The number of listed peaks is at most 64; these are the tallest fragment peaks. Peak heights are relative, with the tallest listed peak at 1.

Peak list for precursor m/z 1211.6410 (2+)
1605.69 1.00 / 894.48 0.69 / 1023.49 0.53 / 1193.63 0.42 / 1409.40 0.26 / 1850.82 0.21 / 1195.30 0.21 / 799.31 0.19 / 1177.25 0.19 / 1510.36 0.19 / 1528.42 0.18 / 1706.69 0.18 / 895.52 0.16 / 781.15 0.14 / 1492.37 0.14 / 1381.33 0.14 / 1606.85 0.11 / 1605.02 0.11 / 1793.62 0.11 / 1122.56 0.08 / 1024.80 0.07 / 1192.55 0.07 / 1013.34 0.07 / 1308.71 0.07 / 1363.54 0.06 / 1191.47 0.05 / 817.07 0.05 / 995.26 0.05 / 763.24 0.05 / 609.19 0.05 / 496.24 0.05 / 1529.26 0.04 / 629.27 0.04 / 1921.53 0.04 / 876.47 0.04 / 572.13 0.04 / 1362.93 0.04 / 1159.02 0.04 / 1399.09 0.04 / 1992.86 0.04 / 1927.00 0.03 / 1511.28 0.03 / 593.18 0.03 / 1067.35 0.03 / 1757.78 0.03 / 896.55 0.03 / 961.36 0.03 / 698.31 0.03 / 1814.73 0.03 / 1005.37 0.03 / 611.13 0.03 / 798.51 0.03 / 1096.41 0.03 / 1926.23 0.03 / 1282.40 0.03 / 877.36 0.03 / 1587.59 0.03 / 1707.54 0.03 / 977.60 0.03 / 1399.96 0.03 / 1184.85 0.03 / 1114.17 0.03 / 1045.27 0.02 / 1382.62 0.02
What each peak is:
496.24: y4
609.19: y5 +L
894.48: y8 +PST
1023.49: y9 +E
1122.56: y10 +V
1308.71: y12 +VS
1409.40: y13 +T
1605.69: y15 +PV
1706.69: y16 +T
1793.62: y17 +S
1850.82: y18 +G
961.36: y19²⁺ +A
1992.86: y20 +A
572.13: b7
629.27: b8 +G
817.07: b10 +ST
1013.34: b12 +PV
1528.42: b17
1005.37: y9-H2O
1191.47: y11-H2O
1192.55: y11-NH3
1587.59: y15-H2O
611.13: b8-H2O
698.31: b9-H2O
799.31: b10-H2O
995.26: b12-H2O
1096.41: b13-H2O
1195.30: b14-H2O
1282.40: b15-H2O
1381.33: b16-H2O
1510.36: b17-H2O
895.52: y8 iso1
1511.28: b17-H2O iso1
1529.26: b17 iso1
1606.85: y15 iso1
1707.54: y16 iso1
Rank 1: VTASAAAGSTPVTVSVEPSTLTFTK
Est. probability: 0.99
Close rivals: none
Chemical formula: C106H176N26O38
Calculated mass: 2421.2639 Da
Precursor error: +1.5 ppm
Explained intensity: 74%
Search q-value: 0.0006
Source protein: Os03g0761500 protein (Os03g0761500, A3AMX9)
Protein's organism: Oryza sativa
Order taken from the database: V1-A5, P11-V12, V14-S15, P18-T20, T22-K25

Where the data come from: The sample derives from Oryza sativa. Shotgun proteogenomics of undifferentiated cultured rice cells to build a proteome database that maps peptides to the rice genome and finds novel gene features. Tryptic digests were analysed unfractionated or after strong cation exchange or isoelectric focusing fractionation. Conditions of this sample: material: undifferentiated cultured cells; extract: tryptic digest; fraction: IEF fraction 4. Cleaved with trypsin. Spectra from LTQ Orbitrap. The fragment scans are low resolution (about ±0.5 m/z).